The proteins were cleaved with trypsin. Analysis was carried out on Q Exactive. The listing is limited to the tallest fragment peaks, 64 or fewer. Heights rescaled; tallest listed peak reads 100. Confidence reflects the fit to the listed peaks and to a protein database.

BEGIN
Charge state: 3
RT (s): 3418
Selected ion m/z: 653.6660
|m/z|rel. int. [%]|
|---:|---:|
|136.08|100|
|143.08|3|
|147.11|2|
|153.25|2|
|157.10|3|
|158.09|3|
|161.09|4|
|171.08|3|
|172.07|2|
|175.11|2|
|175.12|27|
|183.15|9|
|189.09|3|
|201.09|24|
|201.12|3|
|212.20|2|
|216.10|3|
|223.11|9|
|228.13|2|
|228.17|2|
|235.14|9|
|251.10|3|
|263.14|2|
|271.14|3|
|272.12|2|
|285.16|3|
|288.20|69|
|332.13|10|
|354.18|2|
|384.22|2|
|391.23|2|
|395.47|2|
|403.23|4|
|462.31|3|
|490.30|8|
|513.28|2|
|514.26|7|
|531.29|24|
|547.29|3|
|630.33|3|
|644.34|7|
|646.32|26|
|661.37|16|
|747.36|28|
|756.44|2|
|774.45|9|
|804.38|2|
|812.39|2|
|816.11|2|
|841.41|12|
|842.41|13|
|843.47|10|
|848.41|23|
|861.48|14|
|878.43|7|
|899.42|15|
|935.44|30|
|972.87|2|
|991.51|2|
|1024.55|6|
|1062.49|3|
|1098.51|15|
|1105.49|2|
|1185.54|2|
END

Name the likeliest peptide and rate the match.
KVYVGNLSYSTTDQDLR - 0.99

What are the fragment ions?
  136.08 imm(Y)
  157.10 int(VG)
  158.09 y1-NH3
  161.09 int(ST-CO)
  171.08 int(ST-H2O)
  172.07 int(GN)
  175.12 y1
  189.09 int(ST)
  201.12 int(LS)
  223.11 int(SY-CO)
  228.13 int(NL)
  228.17 b2
  235.14 int(VY-CO)
  251.10 int(SY)
  263.14 int(VY)
  271.14 int(VGN)
  285.16 int(GNL)
  288.20 y2
  384.22 int(VGNL)
  391.23 b3
  403.23 y3
  462.31 a4
  490.30 b4
  513.28 y4-H2O
  514.26 y4-NH3
  531.29 y4
  547.29 b10-H2O^2
  644.34 b6-NH3
  646.32 y5
  661.37 b6
  747.36 y6
  756.44 b7-H2O
  774.45 b7
  843.47 b8-H2O
  848.41 y7
  861.48 b8
  935.44 y8
  1024.55 b9
  1098.51 y9
  1185.54 y10

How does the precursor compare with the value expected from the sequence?
The expected m/z is 653.6654, making the error +0.8 ppm.

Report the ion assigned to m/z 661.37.
The signal at m/z 661.37 corresponds to b6, namely the first 6 residues (KVYVGN), charge 1+.